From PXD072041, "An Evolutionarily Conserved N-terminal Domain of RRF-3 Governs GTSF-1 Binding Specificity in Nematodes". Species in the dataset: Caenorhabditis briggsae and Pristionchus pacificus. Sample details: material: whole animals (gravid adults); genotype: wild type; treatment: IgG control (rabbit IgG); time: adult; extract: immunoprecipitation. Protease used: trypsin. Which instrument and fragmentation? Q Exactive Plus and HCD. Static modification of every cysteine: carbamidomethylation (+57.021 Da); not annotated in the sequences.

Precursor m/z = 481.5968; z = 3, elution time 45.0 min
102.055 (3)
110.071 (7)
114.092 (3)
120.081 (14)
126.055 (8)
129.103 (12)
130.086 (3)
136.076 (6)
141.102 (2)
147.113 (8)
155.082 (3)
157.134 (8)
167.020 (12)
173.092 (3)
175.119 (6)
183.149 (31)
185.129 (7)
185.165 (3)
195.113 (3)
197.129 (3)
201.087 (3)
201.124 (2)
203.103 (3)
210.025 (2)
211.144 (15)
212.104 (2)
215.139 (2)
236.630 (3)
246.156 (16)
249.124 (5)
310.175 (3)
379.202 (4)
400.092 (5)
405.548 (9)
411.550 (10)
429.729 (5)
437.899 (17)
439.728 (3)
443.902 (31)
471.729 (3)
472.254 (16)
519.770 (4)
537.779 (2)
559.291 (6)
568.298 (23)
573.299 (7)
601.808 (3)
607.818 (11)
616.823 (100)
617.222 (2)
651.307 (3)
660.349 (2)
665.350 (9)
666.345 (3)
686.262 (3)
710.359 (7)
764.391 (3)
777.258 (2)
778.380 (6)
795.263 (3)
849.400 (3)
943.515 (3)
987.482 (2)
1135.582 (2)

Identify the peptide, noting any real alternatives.
LPPPNTLHTPEAR
Conf.: very high
Lower-ranked matches: n/a

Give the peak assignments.
102.055 is E immonium, 110.071 is H immonium, 173.092 is internal EA-CO, 175.119 is y1, 183.149 is a2, 195.113 is internal PP, 197.129 is internal TL-H2O, 201.087 is internal EA, 211.144 is b2, 212.104 is internal PN, 215.139 is internal TL, 236.630 is y4 2+, 246.156 is y2, 379.202 is y10 3+, 411.550 is y11 3+, 443.902 is y12 3+, 472.254 is y4, 519.770 is y9 2+, 559.291 is y10-H2O 2+, 568.298 is y10 2+, 573.299 is y5, 607.818 is y11-H2O 2+, 616.823 is y11 2+, 660.349 is internal PPNTLH, 665.350 is y12 2+, 710.359 is y6, 1135.582 is y10